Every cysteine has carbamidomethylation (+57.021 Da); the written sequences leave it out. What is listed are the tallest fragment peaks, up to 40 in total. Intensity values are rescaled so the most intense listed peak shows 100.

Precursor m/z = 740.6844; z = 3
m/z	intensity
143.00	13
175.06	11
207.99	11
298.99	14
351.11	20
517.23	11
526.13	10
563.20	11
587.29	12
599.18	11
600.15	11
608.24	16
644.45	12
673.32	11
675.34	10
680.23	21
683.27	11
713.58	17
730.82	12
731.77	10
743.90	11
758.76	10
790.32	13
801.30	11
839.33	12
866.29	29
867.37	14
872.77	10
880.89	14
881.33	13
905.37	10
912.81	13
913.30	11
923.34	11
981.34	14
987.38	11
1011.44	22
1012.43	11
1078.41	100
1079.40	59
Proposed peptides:
#1 QPAVM(ox)VDFTHPDSVYENVR - 99%
Mods: oxidation on M5
Elemental formula: C97H146N26O32S
Error: -0.2 ppm
Explained intensity: 55%
Bonds covered: 10 of 18
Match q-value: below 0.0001
Stretches of unproven order: Q1-V4, D7-T9, S13-V14, E16-V18
Fragment annotation: 175.06 [y1]; 517.23 [y4]; 680.23 [y5]; 866.29 [y7]; 981.34 [y8]; 1078.41 [y9]; 608.24 [y10 2+]; 790.32 [y13 2+]; 839.33 [y14 2+]; 912.81 [y15 2+]; 599.18 [y10-H2O 2+]; 207.99 [b2-H2O]; 526.13 [b5-NH3]; 987.38 [b9-H2O]; 867.37 [y7 M+1]; 1079.40 [y9 M+1]

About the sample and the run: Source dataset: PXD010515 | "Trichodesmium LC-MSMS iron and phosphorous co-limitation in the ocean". In terms of species, the sample is from Trichodesmium erythraeum IMS101. Experimental condition: strain: IMS101. The enzyme used for digestion was trypsin. Instrument = Orbitrap Fusion. Fragment masses are of low resolution, good to about 0.5 m/z.